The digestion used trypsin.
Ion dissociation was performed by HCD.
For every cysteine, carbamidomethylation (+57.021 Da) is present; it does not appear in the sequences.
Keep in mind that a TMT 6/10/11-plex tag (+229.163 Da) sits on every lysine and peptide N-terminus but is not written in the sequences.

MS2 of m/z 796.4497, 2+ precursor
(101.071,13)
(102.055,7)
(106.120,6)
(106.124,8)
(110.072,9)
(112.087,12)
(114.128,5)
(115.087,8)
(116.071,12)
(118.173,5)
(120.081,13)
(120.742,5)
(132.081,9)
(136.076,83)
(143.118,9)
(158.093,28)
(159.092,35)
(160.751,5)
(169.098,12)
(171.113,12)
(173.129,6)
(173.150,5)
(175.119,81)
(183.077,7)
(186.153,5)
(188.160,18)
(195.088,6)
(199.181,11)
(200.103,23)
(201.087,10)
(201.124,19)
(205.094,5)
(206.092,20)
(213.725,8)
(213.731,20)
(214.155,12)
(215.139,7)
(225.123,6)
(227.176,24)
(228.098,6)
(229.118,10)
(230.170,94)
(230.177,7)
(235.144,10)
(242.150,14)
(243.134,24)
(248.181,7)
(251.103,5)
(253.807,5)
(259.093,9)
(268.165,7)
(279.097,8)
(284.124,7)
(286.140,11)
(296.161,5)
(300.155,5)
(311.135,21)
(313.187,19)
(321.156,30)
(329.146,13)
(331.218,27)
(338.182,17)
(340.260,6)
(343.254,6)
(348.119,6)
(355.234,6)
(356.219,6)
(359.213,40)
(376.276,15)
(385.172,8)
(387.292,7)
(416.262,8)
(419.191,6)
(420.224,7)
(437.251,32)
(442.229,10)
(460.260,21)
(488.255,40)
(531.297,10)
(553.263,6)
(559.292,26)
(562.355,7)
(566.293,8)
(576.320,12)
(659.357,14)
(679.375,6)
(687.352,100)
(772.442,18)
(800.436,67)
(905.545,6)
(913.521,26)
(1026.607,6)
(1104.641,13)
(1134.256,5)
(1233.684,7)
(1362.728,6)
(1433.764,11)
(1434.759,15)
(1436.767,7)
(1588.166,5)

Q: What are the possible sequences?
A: EEAQLLLEVYR
Assignment confidence: firm, 99%

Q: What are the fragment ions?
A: 687.352: b4+ | 230.170: whole tag | 136.076: immonium Y | 175.119: y1+ | 800.436: b5+ | 488.255: b2+ | 359.213: b1+ | 437.251: y3+ | 321.156: y2-NH3+ | 158.093: y1-NH3+ | 331.218: a1+ | 913.521: b6+ | 559.292: b3+ | 227.176: internal-LL | 243.134: internal-LE | 200.103: internal-AQ | 311.135: internal-EAQ-H2O | 460.260: a2+ | 201.124: internal-EV-CO | 313.187: internal-AQL | 772.442: a5+ | 338.182: y2+ | 242.150: internal-QL | 659.357: a4+ | 1104.641: y9+ | 329.146: internal-EAQ | 101.071: immonium Q | 214.155: internal-QL-CO | 112.087: immonium R-NH3 | 199.181: internal-LL-CO | 531.297: a3+ | 201.087: internal-EA | 442.229: internal-EAQL | 229.118: internal-EV | 566.293: y4+ | 1233.684: y10+ | 183.077: internal-EA-H2O | 420.224: y3-NH3+ | 102.055: immonium E | 215.139: internal-LE-CO | 340.260: internal-LLL | 356.219: internal-LLE | 1026.607: b7+ | 225.123: internal-LE-H2O | 679.375: y5+ | 905.545: y7+ | 355.234: internal-QLL

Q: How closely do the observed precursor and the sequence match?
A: The mass error is +1.8 ppm, as the calculated m/z is 796.4483.